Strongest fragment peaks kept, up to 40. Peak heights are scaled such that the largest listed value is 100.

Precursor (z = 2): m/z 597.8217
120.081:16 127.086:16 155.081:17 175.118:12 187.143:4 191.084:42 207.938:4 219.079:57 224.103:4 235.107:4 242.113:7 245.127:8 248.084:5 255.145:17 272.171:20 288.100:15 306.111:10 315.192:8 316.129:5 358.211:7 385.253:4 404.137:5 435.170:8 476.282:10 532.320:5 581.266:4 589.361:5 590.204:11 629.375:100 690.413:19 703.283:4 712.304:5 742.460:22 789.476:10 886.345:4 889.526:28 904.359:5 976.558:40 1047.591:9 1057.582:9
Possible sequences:
1) M(+15.99)ASFLPFLPR [near certain, 99%]
Modified residues: oxidation on M1; Molecular formula: C57H87N13O13S; Calculated monoisotopic mass: 1193.6267 Da; Precursor error: +1.8 ppm; Cleavages seen: 9 of 9; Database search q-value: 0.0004; Measured neutral mass: 1193.629 Da; Order not shown by the fragments: none
Annotation:
y1 175.118
y2 272.171
y3 385.253
y4 532.320
y5 629.375
y5++ 315.192
y6 742.460
y7 889.526
y8 976.558
y9 1047.591
b2 219.079
b3 306.111
y2-NH3 255.145
b2-CH4SO 155.081
b3-CH4SO 242.113
b3-H2O 288.100
b4-H2O 435.170
a2 191.084
int. SF 235.107
int. PF 245.127
int. FLP 358.211
imm. F 120.081

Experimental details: Proteins were cut into peptides with trypsin. The peptide ions were fragmented by HCD; the mass spectrometer was Q Exactive.